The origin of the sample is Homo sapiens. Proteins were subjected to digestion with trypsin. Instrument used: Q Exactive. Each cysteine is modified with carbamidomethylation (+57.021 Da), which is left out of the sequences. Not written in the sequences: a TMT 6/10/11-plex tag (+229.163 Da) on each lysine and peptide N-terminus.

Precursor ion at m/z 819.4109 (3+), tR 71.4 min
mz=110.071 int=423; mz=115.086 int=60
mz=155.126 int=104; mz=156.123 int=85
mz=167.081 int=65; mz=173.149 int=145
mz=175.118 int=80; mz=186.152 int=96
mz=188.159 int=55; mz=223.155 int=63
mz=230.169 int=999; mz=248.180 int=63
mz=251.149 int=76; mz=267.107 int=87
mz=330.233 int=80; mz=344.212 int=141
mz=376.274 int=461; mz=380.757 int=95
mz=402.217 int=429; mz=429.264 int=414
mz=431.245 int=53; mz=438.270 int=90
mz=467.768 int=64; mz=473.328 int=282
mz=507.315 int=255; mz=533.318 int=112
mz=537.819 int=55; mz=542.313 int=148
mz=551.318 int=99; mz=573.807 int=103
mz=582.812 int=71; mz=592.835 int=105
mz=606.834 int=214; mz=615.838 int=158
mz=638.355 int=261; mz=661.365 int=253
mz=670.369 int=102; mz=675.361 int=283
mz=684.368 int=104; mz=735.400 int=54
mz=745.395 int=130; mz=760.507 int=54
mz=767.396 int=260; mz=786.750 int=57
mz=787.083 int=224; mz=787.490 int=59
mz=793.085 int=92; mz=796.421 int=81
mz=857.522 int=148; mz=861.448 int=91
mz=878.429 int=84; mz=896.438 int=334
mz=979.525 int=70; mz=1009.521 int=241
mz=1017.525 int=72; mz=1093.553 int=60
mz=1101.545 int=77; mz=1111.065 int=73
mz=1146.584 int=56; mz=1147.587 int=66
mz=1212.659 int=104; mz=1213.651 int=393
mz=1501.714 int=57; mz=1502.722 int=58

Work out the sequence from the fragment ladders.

The uncharged mass of the precursor at m/z 819.4109 (3+) is 2455.211 Da.

The y series goes from the C-terminus, and its starting value is water plus a proton (19.018):
y1 376.274: +357.256 = K(+229.16)
y2 507.315: +131.041 = M
y3 638.355: +131.040 = M
y4 767.396: +129.041 = E
y5 896.438: +129.042 = E
y6 1009.521: +113.083 = L/I
y7 1146.584: +137.063 = H
y 1501.714: +355.130 = unidentified residues
Going from the last y ion to the whole peptide (MH+): 954.50 = unidentified residues

b ladder (N-terminus first), start = proton (1.007):
b1 344.212: +343.205 = N with the terminal +229.16
b2 431.245: +87.033 = S

From b 431.245, y 1501.714 and the neutral mass: 524.27 = unidentified residues

Sequence with mass gaps: NS{524.27}{355.130}HLEEMMK. Read L as L or I.

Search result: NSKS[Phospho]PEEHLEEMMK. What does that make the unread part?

524.27 = K[TMT6plex]S[Phospho] (calculated 524.256)
355.130 = PEE (calculated 355.138)
Peptide mass: 2455.210 Da (calculated).

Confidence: 0.99
Fragment assignments:
  230.169 tag ion
  376.274 y(1)
  110.071 Imm-H
  429.264 b(4)-H3PO4++
  896.438 y(5)
  675.361 b(8)-H3PO4++
  638.355 y(3)
  767.396 y(4)
  507.315 y(2)
  1009.521 y(6)
  606.834 b(7)-H3PO4++
  542.313 b(6)-H3PO4++
  857.522 b(4)-H3PO4
  344.212 b(1)
  1212.659 b(7)-H3PO4
  267.107 int EH
  878.429 y(5)-H2O
  796.421 b(10)-H3PO4++
  251.149 int HL
  1147.587 y(7) M+1
  223.155 int HL-CO
  1502.722 y(10) M+1
  786.750 precursor-H3PO4+++
  1501.714 y(10)
  1146.584 y(7)
  760.507 a(3)
  431.245 b(2)